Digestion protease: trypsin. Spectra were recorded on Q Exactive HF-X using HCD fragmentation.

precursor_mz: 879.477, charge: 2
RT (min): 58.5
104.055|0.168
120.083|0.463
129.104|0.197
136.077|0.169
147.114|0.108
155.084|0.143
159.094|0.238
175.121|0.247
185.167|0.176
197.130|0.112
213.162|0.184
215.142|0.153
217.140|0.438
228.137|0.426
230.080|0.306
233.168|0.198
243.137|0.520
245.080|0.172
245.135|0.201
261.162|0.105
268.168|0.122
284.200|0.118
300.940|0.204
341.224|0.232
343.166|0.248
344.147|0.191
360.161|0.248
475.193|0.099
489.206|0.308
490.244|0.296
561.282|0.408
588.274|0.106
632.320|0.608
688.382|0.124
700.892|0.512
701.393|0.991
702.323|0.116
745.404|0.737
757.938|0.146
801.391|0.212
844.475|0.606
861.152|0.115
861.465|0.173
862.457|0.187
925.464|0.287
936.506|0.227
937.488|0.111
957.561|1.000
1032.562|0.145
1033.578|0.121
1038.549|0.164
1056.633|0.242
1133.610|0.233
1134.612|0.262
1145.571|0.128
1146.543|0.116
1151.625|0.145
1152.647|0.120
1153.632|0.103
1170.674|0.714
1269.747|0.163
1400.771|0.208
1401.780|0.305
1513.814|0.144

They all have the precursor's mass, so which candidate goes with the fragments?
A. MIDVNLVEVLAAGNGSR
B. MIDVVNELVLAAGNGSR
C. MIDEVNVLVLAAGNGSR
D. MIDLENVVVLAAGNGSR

Answer: C
Series b and y, matched ions: 9 for A, 11 for B, 17 for C and 9 for D.

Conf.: near certain, 99%
Assigned peaks:
mz,ion
175.121,y1
490.244,y5
561.282,y6
632.320,y7
745.404,y8
844.475,y9
957.561,y10
1056.633,y11
1170.674,y12
1269.747,y13
1513.814,y15
245.135,b2
360.161,b3
489.206,b4
588.274,b5
702.323,b6
801.391,b7
217.140,a2
185.167,int(VL-CO)
213.162,int(VL)
245.080,int(DE)
284.200,int(VLA)
343.166,int(EVN)
344.147,int(DEV)
104.055,imm M